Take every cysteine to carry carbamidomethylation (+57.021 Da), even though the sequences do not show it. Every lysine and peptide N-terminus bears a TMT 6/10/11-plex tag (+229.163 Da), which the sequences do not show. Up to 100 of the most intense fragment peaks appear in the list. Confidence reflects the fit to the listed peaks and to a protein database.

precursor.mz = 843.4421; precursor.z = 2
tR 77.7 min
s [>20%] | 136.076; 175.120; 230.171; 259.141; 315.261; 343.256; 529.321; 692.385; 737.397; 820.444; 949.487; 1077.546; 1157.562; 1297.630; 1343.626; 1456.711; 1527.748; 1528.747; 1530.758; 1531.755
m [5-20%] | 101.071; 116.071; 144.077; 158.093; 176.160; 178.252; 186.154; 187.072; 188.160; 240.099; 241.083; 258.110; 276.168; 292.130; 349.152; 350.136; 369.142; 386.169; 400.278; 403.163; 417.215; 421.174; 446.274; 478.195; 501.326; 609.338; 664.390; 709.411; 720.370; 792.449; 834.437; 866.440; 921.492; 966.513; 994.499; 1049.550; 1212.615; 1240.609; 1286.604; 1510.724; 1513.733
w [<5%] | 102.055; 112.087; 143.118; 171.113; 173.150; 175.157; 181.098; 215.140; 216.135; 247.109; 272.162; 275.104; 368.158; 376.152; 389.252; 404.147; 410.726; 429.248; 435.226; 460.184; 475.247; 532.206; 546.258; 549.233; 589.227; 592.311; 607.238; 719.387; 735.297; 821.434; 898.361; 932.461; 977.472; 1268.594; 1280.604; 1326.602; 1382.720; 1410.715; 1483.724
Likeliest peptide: LGEYQEQYGITR
Probability correct: 99%
Modified residues: only the fixed ones
Chemical formula: C72[13C]4H117N18[15N]O24
Monoisotopic mass: 1684.8623 Da
Cleavages seen: 11 of 11
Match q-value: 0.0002
From protein: DUF881 domain-containing protein (Dhaf_0147, B8FZD2)
Position in protein: 196-207
Order not shown by the fragments: none
Interpreted peaks:
175.120	y1
276.168	y2
389.252	y3
446.274	y4
609.338	y5
737.397	y6
866.440	y7
994.499	y8
1157.562	y9
1286.604	y10
1343.626	y11
343.256	b1
400.278	b2
529.321	b3
692.385	b4
820.444	b5
949.487	b6
1077.546	b7
1240.609	b8
1297.630	b9
1410.715	b10
158.093	y1-NH3
259.141	y2-NH3
429.248	y4-NH3
592.311	y5-NH3
719.387	y6-H2O
720.370	y6-NH3
977.472	y8-NH3
1268.594	y10-H2O
1326.602	y11-NH3
932.461	b6-NH3
1280.604	b9-NH3
315.261	a1
501.326	a3
664.390	a4
792.449	a5
921.492	a6
1049.550	a7
1212.615	a8
1382.720	a10
834.437	precursor-H2O++
143.118	internal GI-CO
171.113	internal GI
187.072	internal GE
215.140	internal IT
240.099	internal QE-H2O
258.110	internal QE
272.162	internal GIT
292.130	internal YQ
349.152	internal QYG
350.136	internal GEY
368.158	internal QEQ-H2O
386.169	internal QEQ
403.163	internal EYQ-H2O
421.174	internal EYQ
435.226	internal YGIT
478.195	internal GEYQ
549.233	internal YQEQ
101.071	imm Q
102.055	imm E
112.087	imm R-NH3
136.076	imm Y
230.171	intact tag

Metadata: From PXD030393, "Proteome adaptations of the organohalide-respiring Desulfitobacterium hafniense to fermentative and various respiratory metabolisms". Taxonomy: Desulfitobacterium hafniense DCB-2. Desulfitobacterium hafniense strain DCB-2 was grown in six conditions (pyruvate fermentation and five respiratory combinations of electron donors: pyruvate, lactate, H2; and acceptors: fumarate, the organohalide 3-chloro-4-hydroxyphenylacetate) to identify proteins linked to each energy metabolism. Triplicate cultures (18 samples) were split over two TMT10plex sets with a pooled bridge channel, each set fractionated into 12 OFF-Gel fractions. Experimental condition: strain: DCB-2; material: cells; extract: OFF-Gel peptide fraction; fraction: 02. The enzyme used for digestion was trypsin. Peptides were fragmented with HCD and the spectra were recorded on Orbitrap Fusion Lumos.